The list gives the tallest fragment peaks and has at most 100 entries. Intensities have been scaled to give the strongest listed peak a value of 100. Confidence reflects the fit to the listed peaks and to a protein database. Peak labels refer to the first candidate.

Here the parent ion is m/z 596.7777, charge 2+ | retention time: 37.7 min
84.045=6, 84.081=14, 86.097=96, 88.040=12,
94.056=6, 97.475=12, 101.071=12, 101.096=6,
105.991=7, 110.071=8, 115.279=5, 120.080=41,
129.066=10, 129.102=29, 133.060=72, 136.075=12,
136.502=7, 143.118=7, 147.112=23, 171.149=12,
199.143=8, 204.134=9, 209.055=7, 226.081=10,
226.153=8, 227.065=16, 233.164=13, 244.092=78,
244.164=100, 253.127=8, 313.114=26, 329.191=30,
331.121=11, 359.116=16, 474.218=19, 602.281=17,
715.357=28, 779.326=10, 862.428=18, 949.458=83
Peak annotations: {"147.112": "y1+ +K", "244.164": "y2+ +P", "474.218": "y4+ +DD", "602.281": "y5+ +Q", "715.357": "y6+ +L", "862.428": "y7+ +F", "949.458": "y8+ +S", "244.092": "b2+ +DQ", "331.121": "b3+ +S", "129.102": "y1-H2O+", "226.153": "y2-H2O+", "226.081": "b2-H2O+", "227.065": "b2-NH3+", "313.114": "b3-H2O+", "88.040": "a1+", "359.116": "int(QDD)", "84.045": "immonium Q-NH3", "84.081": "immonium K-NH3", "86.097": "immonium L/I", "101.071": "immonium Q", "120.080": "immonium F"}
Candidates, best first:
#1 DQSFLQDDPK	99%
Modifications: none
Chemical formula: C51H77N13O20
Precursor mass error: +0.1 ppm
Cleavages seen: 7 of 9
From protein: Uncharacterized protein (GSPATT00011501001, A0CYN3)
Observed mass: 1191.541 Da
Order not fixed by the main ion series: D1-Q2

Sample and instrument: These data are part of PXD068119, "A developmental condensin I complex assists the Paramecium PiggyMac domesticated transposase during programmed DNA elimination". Organism of origin: Paramecium tetraurelia. The study asks how the Paramecium PiggyMac (Pgm) domesticated transposase and its PgmL partners are targeted during programmed DNA elimination. Proximity labelling proteomes of Pgm and PgmL4a revealed condensin I subunits, and immunoprecipitations of a developmental condensin tested its physical links to the cleavage machinery. Proteins were proteolysed with trypsin. Acquisition instrument: timsTOF Pro 2.